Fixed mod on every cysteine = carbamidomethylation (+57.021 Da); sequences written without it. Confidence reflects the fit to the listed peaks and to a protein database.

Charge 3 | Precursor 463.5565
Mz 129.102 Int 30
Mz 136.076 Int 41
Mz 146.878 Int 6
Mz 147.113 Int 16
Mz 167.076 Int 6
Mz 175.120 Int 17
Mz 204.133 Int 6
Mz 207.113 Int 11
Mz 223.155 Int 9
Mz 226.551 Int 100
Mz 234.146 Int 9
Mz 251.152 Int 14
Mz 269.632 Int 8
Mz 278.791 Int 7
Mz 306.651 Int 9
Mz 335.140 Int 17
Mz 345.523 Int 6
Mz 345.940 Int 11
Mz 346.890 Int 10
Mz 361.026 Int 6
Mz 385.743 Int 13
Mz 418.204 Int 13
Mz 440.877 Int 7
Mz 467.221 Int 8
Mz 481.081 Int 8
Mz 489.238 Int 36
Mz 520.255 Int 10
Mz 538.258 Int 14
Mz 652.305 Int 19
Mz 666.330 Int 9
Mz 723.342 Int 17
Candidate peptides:
* HIDTAQAYANER (99%)
PTMs: none
Monoisotopic mass: 1387.6480 Da
Bond coverage: 8 of 11
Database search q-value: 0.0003
Residues the ladder does not order: H1-I2, D3-T4, N10-E11
Peak annotations: 175.120 = y1 | 418.204 = y3 | 489.238 = y4 | 652.305 = y5 | 723.342 = y6 | 251.152 = b2 | 467.221 = b4 | 538.258 = b5 | 269.632 = b5^2 | 666.330 = b6 | 520.255 = b5-H2O | 223.155 = a2 | 136.076 = imm Y

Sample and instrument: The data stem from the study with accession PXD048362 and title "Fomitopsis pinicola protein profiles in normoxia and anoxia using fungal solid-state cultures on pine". The biological material was derived from Fomitopsis pinicola. Digestion protease: trypsin. Instrument used: Orbitrap Exploris 480.